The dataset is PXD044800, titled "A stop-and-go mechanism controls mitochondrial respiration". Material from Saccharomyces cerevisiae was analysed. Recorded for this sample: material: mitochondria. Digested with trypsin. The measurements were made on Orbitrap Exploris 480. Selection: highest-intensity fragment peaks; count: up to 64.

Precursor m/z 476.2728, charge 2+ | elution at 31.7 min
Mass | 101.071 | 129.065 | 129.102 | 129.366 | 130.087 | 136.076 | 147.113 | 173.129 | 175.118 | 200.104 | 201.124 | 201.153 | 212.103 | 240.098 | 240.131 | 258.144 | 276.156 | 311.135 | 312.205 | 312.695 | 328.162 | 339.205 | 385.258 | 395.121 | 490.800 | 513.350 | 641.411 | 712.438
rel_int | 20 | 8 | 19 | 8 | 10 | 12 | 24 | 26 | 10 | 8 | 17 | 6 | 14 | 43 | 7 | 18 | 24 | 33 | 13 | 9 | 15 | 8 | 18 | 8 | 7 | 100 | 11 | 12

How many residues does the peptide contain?
8 residues.

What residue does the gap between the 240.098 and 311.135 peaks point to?
The step is 71.037; alanine (A) has residue mass 71.037 and matches it.

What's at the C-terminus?
K, that is, lysine.

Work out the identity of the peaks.
101.071 (Imm-Q) | 129.102 (y1-H2O) | 130.087 (y1-NH3) | 147.113 (y1) | 200.104 (QA internal) | 212.103 (a2) | 240.098 (b2) | 311.135 (b3) | 312.695 (y5-NH3(2+)) | 328.162 (QAQ internal) | 339.205 (QPL internal) | 513.350 (y4) | 641.411 (y5)

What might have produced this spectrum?
[-17.0265]-QQAQPLRK
ID confidence: 99%
Competing matches: -

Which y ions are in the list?
y1, y4 and y5.

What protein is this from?
GDP-mannose transporter 1 (VRG4, P40107), residues 330 to 337.